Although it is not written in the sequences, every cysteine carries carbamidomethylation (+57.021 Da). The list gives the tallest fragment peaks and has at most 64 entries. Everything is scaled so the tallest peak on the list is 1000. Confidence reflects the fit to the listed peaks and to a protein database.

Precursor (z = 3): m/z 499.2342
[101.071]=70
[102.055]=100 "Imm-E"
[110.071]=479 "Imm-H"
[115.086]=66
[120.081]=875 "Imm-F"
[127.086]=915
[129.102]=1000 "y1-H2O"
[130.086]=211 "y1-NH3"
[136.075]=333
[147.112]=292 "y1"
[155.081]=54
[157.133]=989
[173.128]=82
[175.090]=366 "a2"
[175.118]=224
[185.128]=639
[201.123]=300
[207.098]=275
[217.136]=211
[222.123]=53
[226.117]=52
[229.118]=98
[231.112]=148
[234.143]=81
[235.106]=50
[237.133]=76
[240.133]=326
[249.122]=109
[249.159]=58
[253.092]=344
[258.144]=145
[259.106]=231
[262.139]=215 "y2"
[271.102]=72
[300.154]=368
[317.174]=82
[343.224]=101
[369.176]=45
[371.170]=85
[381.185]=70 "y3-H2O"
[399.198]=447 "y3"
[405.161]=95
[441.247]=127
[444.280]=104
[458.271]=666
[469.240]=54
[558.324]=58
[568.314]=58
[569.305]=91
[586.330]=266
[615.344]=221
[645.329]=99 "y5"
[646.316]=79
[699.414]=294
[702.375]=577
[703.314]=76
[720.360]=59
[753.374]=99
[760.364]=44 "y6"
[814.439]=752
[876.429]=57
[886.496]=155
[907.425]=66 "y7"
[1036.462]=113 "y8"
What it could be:
  AMEKEFDFVHDK, confident
Modifications: none; Elemental formula: C67H98N16O21S; Precursor mass error: -0.4 ppm; Explained intensity: 29%; Bonds covered: 7 of 11; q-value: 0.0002; Protein match: 2',3'-cyclic-nucleotide 2'-phosphodiesterase/3'-nucleotidase (HMPREF9195_00555, A0AA87TFS9); Observed mass: 1494.681 Da; Stretches of unproven order: A1-K4, F8-V9

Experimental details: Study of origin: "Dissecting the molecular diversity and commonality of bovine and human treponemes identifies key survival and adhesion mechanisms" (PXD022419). The peptides come from proteins digested with trypsin. Instrument | Q Exactive.